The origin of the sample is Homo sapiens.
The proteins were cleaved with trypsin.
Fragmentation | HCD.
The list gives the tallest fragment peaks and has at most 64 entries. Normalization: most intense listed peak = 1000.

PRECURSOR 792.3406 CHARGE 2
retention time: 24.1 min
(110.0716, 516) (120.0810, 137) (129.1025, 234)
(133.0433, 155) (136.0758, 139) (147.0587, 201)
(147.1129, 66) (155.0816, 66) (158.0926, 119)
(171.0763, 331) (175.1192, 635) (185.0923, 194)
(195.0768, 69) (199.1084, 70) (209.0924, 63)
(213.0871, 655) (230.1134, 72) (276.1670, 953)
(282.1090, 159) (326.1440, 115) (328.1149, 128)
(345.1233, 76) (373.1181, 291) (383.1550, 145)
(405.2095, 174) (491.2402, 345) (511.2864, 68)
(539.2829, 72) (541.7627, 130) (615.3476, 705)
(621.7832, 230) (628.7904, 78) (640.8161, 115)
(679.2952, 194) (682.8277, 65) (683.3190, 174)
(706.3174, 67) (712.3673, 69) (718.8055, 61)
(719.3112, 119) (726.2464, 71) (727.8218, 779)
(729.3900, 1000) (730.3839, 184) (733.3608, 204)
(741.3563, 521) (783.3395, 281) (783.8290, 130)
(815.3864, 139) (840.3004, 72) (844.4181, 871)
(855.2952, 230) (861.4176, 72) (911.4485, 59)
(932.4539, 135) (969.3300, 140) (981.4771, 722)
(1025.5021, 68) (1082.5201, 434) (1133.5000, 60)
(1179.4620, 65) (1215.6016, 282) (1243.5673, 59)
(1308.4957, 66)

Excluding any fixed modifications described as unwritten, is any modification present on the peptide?
Yes. To be listed: acetylation on the N-terminus and carbamidomethylation on C4.

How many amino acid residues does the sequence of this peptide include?
Its length is 13 residues.

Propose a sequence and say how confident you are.
[Acetyl]-SPDC[Carbamidomethyl]THDNPLETR - almost certain, 99%

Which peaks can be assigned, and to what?
y(6) 729.39; y(2) 276.17; y(7) 844.42; y(12)²⁺ 727.82; y(8) 981.48; y(5) 615.35; PD internal 213.09; y(1) 175.12; imm H 110.07; y(9) 1082.52; y(8)²⁺ 491.24; PDC[Carbamidomethyl] internal 373.12; prec-H2O²⁺ 783.34; b(7) 855.30; y(10)²⁺ 621.78; PD-CO internal 185.09; y(11)²⁺ 679.30; y(3) 405.21; imm C(cam) 133.04; b(8) 969.33; prec-NH3²⁺ 783.83; y(9)²⁺ 541.76; y(12)-NH3²⁺ 719.31; y(1)-NH3 158.09; a(2) 199.11; y(6)-NH3 712.37; b(2)-H2O 209.09